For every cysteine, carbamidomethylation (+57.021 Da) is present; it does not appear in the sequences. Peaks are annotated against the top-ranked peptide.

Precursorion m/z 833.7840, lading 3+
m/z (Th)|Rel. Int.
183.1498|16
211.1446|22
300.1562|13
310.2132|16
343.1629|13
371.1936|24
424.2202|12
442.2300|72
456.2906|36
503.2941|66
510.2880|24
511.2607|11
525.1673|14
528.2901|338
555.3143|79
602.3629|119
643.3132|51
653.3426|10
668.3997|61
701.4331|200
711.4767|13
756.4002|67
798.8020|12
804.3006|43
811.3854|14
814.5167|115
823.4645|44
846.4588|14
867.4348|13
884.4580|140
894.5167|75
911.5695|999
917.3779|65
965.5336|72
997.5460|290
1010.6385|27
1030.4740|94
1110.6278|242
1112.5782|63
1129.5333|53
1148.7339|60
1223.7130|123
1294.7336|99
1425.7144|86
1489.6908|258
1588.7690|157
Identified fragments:
183.1498  PL-CO internal
211.1446  PL internal
310.2132  VPL internal
343.1629  b4-H2O
442.2300  b5-H2O
456.2906  y9++
503.2941  y5
525.1673  M(+15.99)FDD internal
555.3143  b6-H2O
602.3629  y6
668.3997  b7-H2O
701.4331  y7
814.5167  y8
823.4645  b8
911.5695  y9
1010.6385  y10
1112.5782  b11
1489.6908  b14
1588.7690  b15
Proposed sequence: SATTVLLHAAM(+15.99)FDDVPLVVSLAGR (fairly high)
Modifications: oxidation on M11
Error: +3.9 ppm
Organism: Toxoplasma gondii
Observed mass: 2498.330 Da
Residues whose order the peaks leave open: S1-H8, A9-M11, F12-D14, S20-R24
Probable co-eluting peptide: DALAALLLQLDPQQR/2 at m/z 832.97, with b3 300.1562, b4 371.1936, y4 528.2901, y5 643.3132, y6 756.4002, y7 884.4580, y8 997.5460, y9 1110.6278, y10 1223.7130

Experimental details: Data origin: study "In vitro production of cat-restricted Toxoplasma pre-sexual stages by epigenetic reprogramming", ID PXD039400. The study covers Homo sapiens and Toxoplasma gondii RH. Sample details: strain: RH AP2XII-1 mAID / AP2XI-2 mAID; material: infected human foreskin fibroblast cells; genotype: AP2XII-1 and AP2XI-2 conditional double knockdown (auxin-inducible degron); treatment: indole-3-acetic acid (AP2 depletion); time: 48 h; medium: DMEM with 10% fetal bovine serum. Proteolytic enzyme: trypsin. The data come from Q Exactive HF.